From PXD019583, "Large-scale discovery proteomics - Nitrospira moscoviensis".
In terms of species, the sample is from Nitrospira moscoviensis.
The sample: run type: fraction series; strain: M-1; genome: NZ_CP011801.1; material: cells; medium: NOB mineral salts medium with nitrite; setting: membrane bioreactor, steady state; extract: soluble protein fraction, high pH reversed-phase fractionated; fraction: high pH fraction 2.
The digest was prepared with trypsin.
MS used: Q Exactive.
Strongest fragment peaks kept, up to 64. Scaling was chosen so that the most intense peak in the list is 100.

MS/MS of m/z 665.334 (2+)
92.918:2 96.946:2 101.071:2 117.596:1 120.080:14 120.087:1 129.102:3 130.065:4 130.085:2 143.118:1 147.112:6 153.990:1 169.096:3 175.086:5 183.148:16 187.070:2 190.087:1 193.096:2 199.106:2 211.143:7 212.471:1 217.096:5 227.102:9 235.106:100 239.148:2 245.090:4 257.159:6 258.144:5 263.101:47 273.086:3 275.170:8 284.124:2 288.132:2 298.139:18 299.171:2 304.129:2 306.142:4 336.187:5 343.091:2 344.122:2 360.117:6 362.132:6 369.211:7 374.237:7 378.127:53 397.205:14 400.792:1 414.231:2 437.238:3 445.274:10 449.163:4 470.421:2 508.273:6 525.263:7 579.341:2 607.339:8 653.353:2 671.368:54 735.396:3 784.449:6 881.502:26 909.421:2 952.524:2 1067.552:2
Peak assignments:
y1: 147.112
y2: 275.170
y3: 374.237
y4: 445.274
y6: 671.368
y6^2: 336.187
y7: 784.449
y8: 881.502
b2: 263.101
b3: 378.127
b4: 449.163
y1-H2O: 129.102
y1-NH3: 130.085
y2-H2O: 257.159
y2-NH3: 258.144
y6-H2O: 653.353
b2-H2O: 245.090
b3-H2O: 360.117
a2: 235.106
int(AP): 169.096
int(PL-CO): 183.148
int(DA): 187.070
int(PE-CO): 199.106
int(PL): 211.143
int(PE): 227.102
int(DAP): 284.124
int(PEA): 298.139
int(AVQ): 299.171
int(DAPL): 397.205
int(PLPE): 437.238
int(PLPEA): 508.273
int(PEAVQ): 525.263
int(PLPEAV): 607.339
Imm-Q: 101.071
Imm-F: 120.080
Interpretation: DFDAPLPEAVQK (very high, 99%)
Modified residues: none; Molecular formula: C60H92N14O20; Share of listed intensity explained: 87%; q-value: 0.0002; Source protein: Prevent-host-death family protein (NITMOv2_2773, A0A0K2GEZ0); Neutral mass: 1328.653 Da; Residues whose order the peaks leave open: D1-F2, P7-E8